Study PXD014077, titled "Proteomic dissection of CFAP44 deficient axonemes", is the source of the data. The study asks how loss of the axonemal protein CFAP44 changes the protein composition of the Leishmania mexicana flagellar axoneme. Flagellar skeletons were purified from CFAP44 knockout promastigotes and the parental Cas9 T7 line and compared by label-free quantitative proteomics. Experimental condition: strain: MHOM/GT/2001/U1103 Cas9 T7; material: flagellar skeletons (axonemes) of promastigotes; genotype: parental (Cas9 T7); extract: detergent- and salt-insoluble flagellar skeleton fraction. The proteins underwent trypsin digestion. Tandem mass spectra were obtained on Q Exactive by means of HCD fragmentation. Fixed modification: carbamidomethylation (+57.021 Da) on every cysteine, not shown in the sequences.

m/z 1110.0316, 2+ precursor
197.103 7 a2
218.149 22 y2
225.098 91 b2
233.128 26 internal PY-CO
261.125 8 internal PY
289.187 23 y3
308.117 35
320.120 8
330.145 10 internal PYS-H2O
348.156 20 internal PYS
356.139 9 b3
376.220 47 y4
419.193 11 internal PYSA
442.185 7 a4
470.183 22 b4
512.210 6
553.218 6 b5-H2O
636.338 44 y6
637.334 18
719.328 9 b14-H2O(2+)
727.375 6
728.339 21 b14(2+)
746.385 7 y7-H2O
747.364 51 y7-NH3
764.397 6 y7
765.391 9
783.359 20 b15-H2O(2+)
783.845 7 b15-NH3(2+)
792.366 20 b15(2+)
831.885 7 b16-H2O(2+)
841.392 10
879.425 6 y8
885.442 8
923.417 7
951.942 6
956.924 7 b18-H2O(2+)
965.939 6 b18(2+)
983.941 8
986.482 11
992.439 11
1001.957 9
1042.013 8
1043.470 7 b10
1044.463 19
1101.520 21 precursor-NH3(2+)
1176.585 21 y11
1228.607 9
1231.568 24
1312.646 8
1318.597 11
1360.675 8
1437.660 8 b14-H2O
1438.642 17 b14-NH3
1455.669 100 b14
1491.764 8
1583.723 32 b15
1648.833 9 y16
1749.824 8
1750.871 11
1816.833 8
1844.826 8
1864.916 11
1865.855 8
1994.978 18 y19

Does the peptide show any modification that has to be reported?
No reportable modification.

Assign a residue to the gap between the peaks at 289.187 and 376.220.
The match is serine (S): gap 87.033, residue mass 87.032.

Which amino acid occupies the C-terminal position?
Lysine, i.e. K.

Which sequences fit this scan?
HSMNTSAGTRPTVDQPYSAAK
Match probability: 99%

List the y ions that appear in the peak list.
y2, y3, y4, y6, y7, y8, y11, y16 and y19.

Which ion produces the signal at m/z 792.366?
The ion at m/z 792.366 is b15(2+), corresponding to the first 15 residues (HSMNTSAGTRPTVDQ), charge 2+.

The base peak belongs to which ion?
m/z 1455.669 is assigned as b14, that is, the first 14 residues (HSMNTSAGTRPTVD), charge 1+.

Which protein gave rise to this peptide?
Uncharacterized protein (LMXM_04_0050, E9AJY9), residues 346 to 366.